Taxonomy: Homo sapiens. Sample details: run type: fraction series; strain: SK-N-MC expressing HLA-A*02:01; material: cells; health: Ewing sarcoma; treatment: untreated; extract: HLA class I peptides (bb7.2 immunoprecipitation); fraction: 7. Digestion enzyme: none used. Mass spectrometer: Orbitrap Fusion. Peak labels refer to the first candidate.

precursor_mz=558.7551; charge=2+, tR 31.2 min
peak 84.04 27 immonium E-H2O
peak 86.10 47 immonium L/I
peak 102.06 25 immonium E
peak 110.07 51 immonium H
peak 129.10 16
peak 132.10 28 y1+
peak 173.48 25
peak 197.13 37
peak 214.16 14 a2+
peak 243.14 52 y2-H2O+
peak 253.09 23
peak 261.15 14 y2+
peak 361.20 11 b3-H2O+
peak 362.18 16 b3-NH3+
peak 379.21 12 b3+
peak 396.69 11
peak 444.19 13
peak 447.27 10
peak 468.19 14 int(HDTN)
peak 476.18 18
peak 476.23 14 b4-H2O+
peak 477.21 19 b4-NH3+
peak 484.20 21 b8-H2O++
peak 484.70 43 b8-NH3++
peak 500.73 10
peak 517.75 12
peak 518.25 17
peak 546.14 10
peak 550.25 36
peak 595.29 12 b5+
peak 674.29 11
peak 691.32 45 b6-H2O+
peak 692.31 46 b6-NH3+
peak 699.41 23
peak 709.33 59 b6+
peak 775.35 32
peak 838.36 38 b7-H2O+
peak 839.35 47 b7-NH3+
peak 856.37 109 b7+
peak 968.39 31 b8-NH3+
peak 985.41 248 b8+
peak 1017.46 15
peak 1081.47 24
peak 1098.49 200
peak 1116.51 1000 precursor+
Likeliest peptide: QLHDTNM[Oxidation]EL - 99%
Monoisotopic mass: 1115.4917 Da
Explained intensity: 79%
Backbone bonds with an ion: 5 of 8
From protein: Protein phosphatase 1 regulatory subunit 12A (PPP1R12A, O14974)
Neutral mass: 1115.496 Da